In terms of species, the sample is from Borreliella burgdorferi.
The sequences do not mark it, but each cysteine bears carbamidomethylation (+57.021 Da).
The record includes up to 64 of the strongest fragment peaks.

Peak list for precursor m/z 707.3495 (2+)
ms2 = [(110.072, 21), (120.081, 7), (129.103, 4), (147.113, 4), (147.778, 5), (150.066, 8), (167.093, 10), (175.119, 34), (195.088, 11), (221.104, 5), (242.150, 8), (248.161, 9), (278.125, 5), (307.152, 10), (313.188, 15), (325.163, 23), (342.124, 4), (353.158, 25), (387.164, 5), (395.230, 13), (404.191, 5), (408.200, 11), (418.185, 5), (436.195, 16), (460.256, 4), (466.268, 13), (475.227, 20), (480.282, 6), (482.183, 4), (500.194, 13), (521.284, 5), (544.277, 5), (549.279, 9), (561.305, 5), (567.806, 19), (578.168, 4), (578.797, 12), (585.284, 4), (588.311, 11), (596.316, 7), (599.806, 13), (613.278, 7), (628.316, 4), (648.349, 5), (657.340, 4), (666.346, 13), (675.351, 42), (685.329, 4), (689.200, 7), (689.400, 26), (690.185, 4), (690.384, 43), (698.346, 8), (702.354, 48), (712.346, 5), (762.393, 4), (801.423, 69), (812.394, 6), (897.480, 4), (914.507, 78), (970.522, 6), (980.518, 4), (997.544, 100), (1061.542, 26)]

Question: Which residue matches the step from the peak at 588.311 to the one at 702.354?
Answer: Measured gap 114.043 versus residue mass 114.043: a match to asparagine (N).

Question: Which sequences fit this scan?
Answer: {"GTGHM[Oxidation]IVNIANDR": "99%"}

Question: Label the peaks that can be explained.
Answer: 110.07: H immonium | 167.09: int GH-CO | 175.12: y1 | 195.09: int GH | 325.16: a4 | 342.12: int GHM[Oxidation] | 353.16: b4 | 387.16: y3-NH3 | 404.19: y3 | 436.20: b5-CH4SO | 475.23: y4 | 482.18: b5-H2O | 500.19: b5 | 549.28: b6-CH4SO | 567.81: y10-CH4SO++ | 585.28: a6 | 588.31: y5 | 596.32: y11-CH4SO++ | 599.81: y10++ | 613.28: b6 | 628.32: y11++ | 648.35: b7-CH4SO | 675.35: precursor-CH4SO++ | 685.33: y6-NH3 | 698.35: precursor-H2O++ | 702.35: y6 | 712.35: b7 | 762.39: b8-CH4SO | 801.42: y7 | 897.48: y8-NH3 | 914.51: y8 | 997.54: y9-CH4SO | 1061.54: y9

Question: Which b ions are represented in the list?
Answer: b4, b5, b6 and b7.

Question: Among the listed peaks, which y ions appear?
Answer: y1, y3, y4, y5, y6, y7, y8, y9, y10 and y11.

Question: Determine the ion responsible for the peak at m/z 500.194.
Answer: The annotation at m/z 500.194 is b5, which stands for the first 5 residues (GTGHM), charge 1+.